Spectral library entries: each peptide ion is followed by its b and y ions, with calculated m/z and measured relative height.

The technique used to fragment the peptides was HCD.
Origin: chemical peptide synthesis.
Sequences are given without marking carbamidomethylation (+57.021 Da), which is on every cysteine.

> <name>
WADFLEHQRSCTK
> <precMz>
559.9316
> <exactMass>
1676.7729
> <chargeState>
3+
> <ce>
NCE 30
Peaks
> (147.113,6) y1
> (248.160,2) y2
> (258.124,6) b2
> (390.195,4) y6^2+
> (458.725,12) y7^2+
> (514.235,4) b8^2+
> (523.246,10) y8^2+
> (579.788,19) y9^2+
> (651.324,5) y5
> (653.322,39) y10^2+
> (710.836,96) y11^2+
> (715.817,1) b11^2+
> (746.354,100) y12^2+
> (766.341,4) b12^2+
> (779.383,6) y6
> (916.442,8) y7
> (1045.484,6) y8

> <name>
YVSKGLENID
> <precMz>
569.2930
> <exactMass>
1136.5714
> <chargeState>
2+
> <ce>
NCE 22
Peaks
> (134.045,6) y1
> (247.129,17) y2
> (263.139,45) b2
> (350.171,3) b3
> (361.172,5) y3
> (446.232,43) b8^2+
> (478.266,3) b4
> (490.214,4) y4
> (502.774,40) b9^2+
> (648.372,8) b6
> (660.320,2) y6
> (777.414,14) b7
> (788.415,3) y7
> (875.447,77) y8
> (891.457,100) b8
> (974.515,4) y9
> (1004.541,6) b9

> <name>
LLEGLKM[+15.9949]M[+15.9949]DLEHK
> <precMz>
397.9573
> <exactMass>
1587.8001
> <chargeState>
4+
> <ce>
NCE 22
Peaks
> (142.589,1) y2^2+
> (147.113,5) y1
> (227.175,24) b2
> (263.653,15) y4^2+
> (284.172,8) y2
> (355.169,3) y8^3+
> (356.218,1) b3
> (392.863,1) y9^3+
> (411.870,16) y10^3+
> (413.214,12) y3
> (454.885,32) y11^3+
> (468.202,4) y7^2+
> (492.579,100) y12^3+
> (526.298,7) y4
> (532.249,19) y8^2+
> (588.791,4) y9^2+
> (617.302,81) y10^2+
> (641.325,5) y5
> (681.823,29) y11^2+
> (935.396,3) y7

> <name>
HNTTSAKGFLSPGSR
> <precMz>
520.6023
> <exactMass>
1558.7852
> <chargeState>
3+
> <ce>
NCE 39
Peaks
> (175.119,18) y1
> (208.616,11) y4^2+
> (252.109,52) b2
> (252.132,2) y5^2+
> (262.151,2) y2
> (319.172,9) y3
> (353.157,11) b3
> (399.199,44) b8^2+
> (416.225,73) y4
> (454.204,6) b4
> (472.733,1) b9^2+
> (474.767,5) y9^2+
> (503.257,82) y5
> (529.275,1) b10^2+
> (541.237,7) b5
> (604.325,1) y12^2+
> (612.274,17) b6
> (616.341,62) y6
> (740.369,4) b7
> (763.410,24) y7
> (797.390,2) b8
> (820.431,100) y8
> (948.526,15) y9
> (1019.563,6) y10
> (1106.595,7) y11
> (1207.643,2) y12

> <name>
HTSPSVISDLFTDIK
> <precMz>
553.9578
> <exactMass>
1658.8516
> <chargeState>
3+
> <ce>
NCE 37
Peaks
> (147.113,23) y1
> (239.114,39) b2
> (260.197,44) y2
> (305.153,2) b6^2+
> (326.146,24) b3
> (361.695,2) b7^2+
> (375.224,18) y3
> (405.211,2) b8^2+
> (423.199,2) b4
> (476.271,34) y4
> (510.231,48) b5
> (519.267,1) b10^2+
> (609.299,100) b6
> (623.340,48) y5
> (722.383,9) b7
> (736.424,26) y6
> (809.415,1) b8
> (851.451,20) y7
> (924.442,17) b9
> (938.483,56) y8
> (1037.526,1) b10
> (1051.567,8) y9

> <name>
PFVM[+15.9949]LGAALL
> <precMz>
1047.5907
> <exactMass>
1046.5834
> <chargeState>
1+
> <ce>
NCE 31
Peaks
> (245.128,38) b2
> (245.186,1) y2
> (344.197,54) b3
> (491.232,100) b4
> (557.366,3) y6
> (604.316,38) b5
> (661.338,19) b6
> (732.375,40) b7
> (803.412,47) b8
> (916.496,13) b9